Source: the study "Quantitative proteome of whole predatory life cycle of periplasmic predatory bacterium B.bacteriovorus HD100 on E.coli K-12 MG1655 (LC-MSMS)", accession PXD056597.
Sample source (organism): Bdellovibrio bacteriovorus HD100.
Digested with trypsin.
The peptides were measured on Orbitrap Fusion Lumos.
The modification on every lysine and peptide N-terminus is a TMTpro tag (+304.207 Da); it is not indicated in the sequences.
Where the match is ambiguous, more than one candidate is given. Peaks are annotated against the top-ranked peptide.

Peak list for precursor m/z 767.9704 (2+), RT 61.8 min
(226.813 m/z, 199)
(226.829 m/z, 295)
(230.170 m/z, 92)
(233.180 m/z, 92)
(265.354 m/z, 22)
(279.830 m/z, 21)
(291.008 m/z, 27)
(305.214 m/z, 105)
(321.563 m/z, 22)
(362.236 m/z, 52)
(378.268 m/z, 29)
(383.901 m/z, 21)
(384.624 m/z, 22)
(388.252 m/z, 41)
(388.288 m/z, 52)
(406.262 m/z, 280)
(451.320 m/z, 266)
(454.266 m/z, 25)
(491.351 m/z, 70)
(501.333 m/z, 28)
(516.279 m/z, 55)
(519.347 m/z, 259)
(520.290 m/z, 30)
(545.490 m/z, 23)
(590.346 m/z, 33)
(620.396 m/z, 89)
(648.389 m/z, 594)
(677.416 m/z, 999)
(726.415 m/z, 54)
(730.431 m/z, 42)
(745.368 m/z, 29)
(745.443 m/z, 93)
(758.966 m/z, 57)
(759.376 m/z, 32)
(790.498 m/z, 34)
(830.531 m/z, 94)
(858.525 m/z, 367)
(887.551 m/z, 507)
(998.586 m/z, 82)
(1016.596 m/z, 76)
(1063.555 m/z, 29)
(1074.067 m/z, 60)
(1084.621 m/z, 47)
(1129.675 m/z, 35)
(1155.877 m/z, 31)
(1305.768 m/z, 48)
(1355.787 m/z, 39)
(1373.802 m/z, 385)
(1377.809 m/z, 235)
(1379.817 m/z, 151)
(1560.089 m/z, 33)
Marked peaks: {"451.32": "y1 +K", "677.42": "y3 +PE", "790.50": "y4 +L", "887.55": "y5 +P", "1016.60": "y6 +E", "1129.68": "y7 +I", "406.26": "b1 +T", "519.35": "b2 +I", "648.39": "b3 +E", "745.44": "b4 +P", "858.53": "b5 +L", "1084.62": "b7 +PE", "998.59": "y6-H2O", "501.33": "b2-H2O", "378.27": "a1", "491.35": "a2", "620.40": "a3", "830.53": "a5", "758.97": "prec-H2O++", "305.21": "cleaved tag"}
Top candidate: TIEPLPEK [99%]
PTMs: only the fixed ones
Molecular formula: C58[13C]14H121N11[15N]4O20
Calculated mass: 1533.9263 Da
Explained intensity: 64%
Cleavages seen: 6 of 7
Protein match: Lysine--tRNA ligase (lysS, Q6MKP9)
Position in protein: 151-158
Precursor neutral mass: 1533.926 Da
Residues the ladder does not order: P6-E7